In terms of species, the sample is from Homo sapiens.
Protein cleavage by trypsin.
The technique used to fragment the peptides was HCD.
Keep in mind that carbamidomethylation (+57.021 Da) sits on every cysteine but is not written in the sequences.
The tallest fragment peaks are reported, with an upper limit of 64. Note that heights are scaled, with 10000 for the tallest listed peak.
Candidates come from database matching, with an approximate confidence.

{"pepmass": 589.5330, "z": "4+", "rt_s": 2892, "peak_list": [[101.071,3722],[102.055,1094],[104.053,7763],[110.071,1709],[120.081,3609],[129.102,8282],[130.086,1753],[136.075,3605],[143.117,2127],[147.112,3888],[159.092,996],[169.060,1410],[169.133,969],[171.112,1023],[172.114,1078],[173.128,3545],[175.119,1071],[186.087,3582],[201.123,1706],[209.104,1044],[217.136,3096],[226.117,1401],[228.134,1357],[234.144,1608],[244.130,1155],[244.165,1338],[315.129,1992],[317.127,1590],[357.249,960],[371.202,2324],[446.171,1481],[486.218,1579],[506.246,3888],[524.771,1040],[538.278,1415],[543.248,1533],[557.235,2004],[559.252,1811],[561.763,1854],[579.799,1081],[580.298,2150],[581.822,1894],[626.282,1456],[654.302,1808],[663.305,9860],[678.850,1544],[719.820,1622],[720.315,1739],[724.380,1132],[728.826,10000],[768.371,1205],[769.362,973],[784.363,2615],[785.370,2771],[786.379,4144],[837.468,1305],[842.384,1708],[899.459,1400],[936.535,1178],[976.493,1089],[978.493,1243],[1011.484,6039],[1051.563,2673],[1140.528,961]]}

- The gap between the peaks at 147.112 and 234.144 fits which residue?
  The spacing comes out at 87.032. That corresponds to serine (S), residue mass 87.032.

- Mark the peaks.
  147.11 y1 +K, 234.14 y2 +S, 371.20 y3 +H, 543.25 y5 +GD, 1011.48 y9, 506.25 y9++, 1140.53 y10 +E, 663.31 y12++ +GQ, 728.83 y13++ +M, 486.22 y13+++, 785.37 y14++ +I, 842.38 y16++ +GG, 559.25 b5, 786.38 b8 +LGG, 899.46 b9 +I, 129.10 y1-H2O, 130.09 y1-NH3, 561.76 y10-H2O++, 626.28 y11-NH3++, 654.30 y12-H2O++, 719.82 y13-H2O++, 720.32 y13-NH3++, 768.37 b8-H2O, 769.36 b8-NH3, 217.14 a2, 143.12 internal LG-CO, 171.11 internal LG, 186.09 internal QG, 228.13 internal LGG, 315.13 internal QGE, 317.13 internal MGQ, 446.17 internal MGQE, 101.07 immonium Q, 102.06 immonium E, 104.05 immonium M, 110.07 immonium H

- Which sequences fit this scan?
  MLQGELGGIMGQEPENKGDHSK [confident, 99%]

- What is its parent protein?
  Polyamine-modulated factor 1-binding protein 1 (PMFBP1, Q8TBY8), residues 201 to 222.

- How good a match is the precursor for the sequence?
  The calculated m/z equals 589.5321; accordingly, the error equals +1.4 ppm.

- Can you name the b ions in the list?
  b5, b8 and b9.

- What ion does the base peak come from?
  The ion y13++ gives the peak at m/z 728.826; it corresponds to the last 13 residues (MGQEPENKGDHSK), charge 2+.